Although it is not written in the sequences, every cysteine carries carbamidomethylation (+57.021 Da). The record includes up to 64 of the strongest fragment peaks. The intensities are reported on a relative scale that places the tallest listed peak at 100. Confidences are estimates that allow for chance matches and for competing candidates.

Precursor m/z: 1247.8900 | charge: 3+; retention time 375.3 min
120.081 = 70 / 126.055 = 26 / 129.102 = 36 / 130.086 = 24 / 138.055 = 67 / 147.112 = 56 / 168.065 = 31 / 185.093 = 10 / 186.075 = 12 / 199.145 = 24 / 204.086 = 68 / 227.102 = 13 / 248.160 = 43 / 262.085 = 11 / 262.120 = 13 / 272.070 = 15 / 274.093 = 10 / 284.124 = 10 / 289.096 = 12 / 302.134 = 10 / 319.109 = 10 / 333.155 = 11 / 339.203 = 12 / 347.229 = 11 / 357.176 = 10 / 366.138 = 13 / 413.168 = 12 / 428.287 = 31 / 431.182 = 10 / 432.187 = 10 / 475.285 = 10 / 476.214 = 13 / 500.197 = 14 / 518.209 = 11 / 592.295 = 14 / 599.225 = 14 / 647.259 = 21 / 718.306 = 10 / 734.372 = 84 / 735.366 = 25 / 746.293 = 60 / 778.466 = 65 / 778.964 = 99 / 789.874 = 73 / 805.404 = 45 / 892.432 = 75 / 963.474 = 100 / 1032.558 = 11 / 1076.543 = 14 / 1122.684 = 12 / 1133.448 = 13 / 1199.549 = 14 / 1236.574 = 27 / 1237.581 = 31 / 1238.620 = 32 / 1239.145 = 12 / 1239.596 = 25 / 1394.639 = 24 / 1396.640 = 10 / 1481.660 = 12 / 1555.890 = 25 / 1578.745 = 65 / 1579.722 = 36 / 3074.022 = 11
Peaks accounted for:
- 963.47: y(10)+
- 734.37: y(7)+
- 892.43: y(9)+
- 789.87: y(16)++
- 120.08: immonium F
- 1578.75: y(16)+
- 746.29: b(6)-NH3+
- 147.11: y(1)+
- 805.40: y(8)+
- 129.10: y(1)-H2O+
- 1237.58: y(12)+ isotope
- 1236.57: y(12)+
- 130.09: y(1)-NH3+
- 1394.64: y(14)+
- 272.07: b(2)-NH3+
- 1076.54: y(11)+
- 599.23: b(5)-NH3+
- 476.21: int(NFVD)
- 262.12: int(NF)
- 1133.45: b(10)-H2O+
- 289.10: b(2)+
- 262.09: int(TC)
- 333.16: int(FAN)
- 347.23: y(3)+
- 185.09: int(PS)
- 284.12: int(DSV-H2O)
- 302.13: int(DSV)
- 319.11: int(GTC)
- 475.29: y(4)+
Shortlist:
1. QCVNNFSDSVGFANFVDFNPSGTCIASAGSDQTVK selected as M+1 (60%)
2. QCVNNFSDSVGFANFVDFN[+0.9840]PSGTCIASAGSDQTVK (15%)
3. QCVNNFSDSVGFAN[+0.9840]FVDFNPSGTCIASAGSDQTVK (10%)
Organism: Homo sapiens; Observed mass: 3740.648 Da (M+1 peak)

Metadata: Organism(s): Homo sapiens. Recorded for this sample: material: ejaculated spermatozoa. The proteins had been digested by trypsin. How were the ions fragmented? By HCD.